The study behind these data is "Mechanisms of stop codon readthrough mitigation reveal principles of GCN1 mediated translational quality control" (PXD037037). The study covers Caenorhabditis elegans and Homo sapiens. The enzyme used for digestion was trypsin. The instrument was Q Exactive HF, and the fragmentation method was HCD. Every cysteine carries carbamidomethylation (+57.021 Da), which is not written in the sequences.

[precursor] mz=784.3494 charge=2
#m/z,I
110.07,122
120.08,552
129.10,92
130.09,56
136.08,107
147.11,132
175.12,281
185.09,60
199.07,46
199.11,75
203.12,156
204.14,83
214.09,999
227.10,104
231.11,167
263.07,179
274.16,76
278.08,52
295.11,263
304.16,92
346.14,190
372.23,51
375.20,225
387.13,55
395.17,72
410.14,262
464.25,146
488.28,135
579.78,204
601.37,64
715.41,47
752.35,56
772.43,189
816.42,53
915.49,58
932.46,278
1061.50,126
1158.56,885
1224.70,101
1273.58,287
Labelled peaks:
- y1, 175.12
- y2, 304.16
- y3, 375.20
- y4, 488.28
- y5, 601.37
- y6, 715.41
- y7, 772.43
- y8, 932.46
- y9, 1061.50
- y10, 1158.56
- y10++, 579.78
- y11, 1273.58
- b2, 295.11
- b3, 410.14
- b2-CH4SO, 231.11
- b3-CH4SO, 346.14
- precursor-CH4SO++, 752.35
- int. PE-CO, 199.11
- int. PE, 227.10
- int. M[+15.9949]D, 263.07
- int. PEC, 387.13
- imm. F, 120.08
Ranking:
  FM[+15.9949]DPECGNLLAER	99%
PTMs: oxidation on M2; Elemental formula: C65H102N18O23S2; Calculated mass: 1566.6807 Da; Error: +2.3 ppm; Cleavages seen: 11 of 12; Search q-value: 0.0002; Taxon: Caenorhabditis elegans; Neutral mass: 1566.684 Da